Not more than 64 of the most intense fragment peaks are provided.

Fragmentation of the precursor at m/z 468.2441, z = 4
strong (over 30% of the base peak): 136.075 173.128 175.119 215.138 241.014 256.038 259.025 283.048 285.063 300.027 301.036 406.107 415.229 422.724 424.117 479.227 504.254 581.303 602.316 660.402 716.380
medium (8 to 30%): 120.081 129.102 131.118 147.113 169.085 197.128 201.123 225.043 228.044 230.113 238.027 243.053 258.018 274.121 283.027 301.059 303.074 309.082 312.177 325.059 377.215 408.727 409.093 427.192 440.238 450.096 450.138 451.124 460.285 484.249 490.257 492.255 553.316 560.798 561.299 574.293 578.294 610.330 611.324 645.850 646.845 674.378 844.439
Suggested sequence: TRPPSAPHYLTAVGM[+15.9949]GAK (90%)
Modifications: oxidation on M15 | Calculated mass: 1868.9567 Da | Precursor error: -5.0 ppm | Backbone bonds with an ion: 8 of 17 | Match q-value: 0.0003 | Specificity: one end was not made by the enzyme | Residues whose order the peaks leave open: T1-A6, P7-H8, G14-A17
Identified fragments:
136.08: imm(Y)
422.72: b8(2+)
479.23: y5
602.32: b11-H2O(2+)
415.23: y5-CH4SO
504.25: b9(2+)
716.38: b14-NH3(2+)
844.44: b8
129.10: y1-H2O
561.30: b10(2+)+i
147.11: y1
560.80: b10(2+)
201.12: y2-NH3
646.85: b12(2+)
578.29: y6
610.33: b6
611.32: b11(2+)

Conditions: The sample was prepared from Homo sapiens. Conditions of this sample: strain: hTERT ipn02.3 2lambda Schwann cell line; material: cultured Schwann cells; genotype: NF2 knockout; clone: NF2 knockout clone 3; medium: DMEM with 10% fetal bovine serum; extract: multiplexed kinase inhibitor bead (MIB) enrichment. Proteolysis was carried out with trypsin. Mass spectrometer Q Exactive HF, fragmentation HCD.